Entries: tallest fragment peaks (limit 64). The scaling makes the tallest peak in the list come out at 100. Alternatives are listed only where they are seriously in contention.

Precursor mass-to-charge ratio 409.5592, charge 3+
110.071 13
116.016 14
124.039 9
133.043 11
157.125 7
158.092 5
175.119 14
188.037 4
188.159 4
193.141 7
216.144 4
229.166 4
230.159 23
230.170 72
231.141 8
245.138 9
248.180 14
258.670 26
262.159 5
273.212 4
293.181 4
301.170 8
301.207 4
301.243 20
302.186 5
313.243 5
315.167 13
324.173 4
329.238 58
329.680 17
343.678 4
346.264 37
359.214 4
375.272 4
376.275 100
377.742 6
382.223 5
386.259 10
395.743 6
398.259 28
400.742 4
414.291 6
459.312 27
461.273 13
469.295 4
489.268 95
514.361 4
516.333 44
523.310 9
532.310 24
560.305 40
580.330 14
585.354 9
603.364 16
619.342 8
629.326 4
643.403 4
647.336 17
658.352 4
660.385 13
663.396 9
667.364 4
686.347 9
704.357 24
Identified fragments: 376.28 is y1 | 523.31 is y2 | 262.16 is y2 2+ | 580.33 is y3 | 667.36 is y4 | 329.24 is b1 | 489.27 is b2 | 560.31 is b3 | 647.34 is b4 | 704.36 is b5 | 459.31 is y2-CH4SO | 230.16 is y2-CH4SO 2+ | 516.33 is y3-CH4SO | 603.36 is y4-CH4SO | 629.33 is b4-H2O | 686.35 is b5-H2O | 301.24 is a1 | 461.27 is a2 | 532.31 is a3 | 619.34 is a4 | 133.04 is immonium C(cam) | 230.17 is tag ion
Best match: (tmt)-VC(cam)ASGM(ox)K(tmt)
Probability: 0.99
Modified residues: a TMT 6/10/11-plex tag on the N-terminus, carbamidomethylation on C2, oxidation on M6 and a TMT 6/10/11-plex tag on K7; Theoretical neutral mass: 1225.6565 Da; Mass error: -0.6 ppm; Backbone bonds with an ion: 6 of 6; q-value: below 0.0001; Neutral mass: 1225.656 Da

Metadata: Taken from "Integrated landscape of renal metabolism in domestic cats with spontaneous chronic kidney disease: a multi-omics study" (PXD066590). The sample was obtained from Felis catus. Conditions of this sample: material: kidney medulla. Digestion protease: trypsin. MS/MS acquired on Orbitrap Fusion Lumos.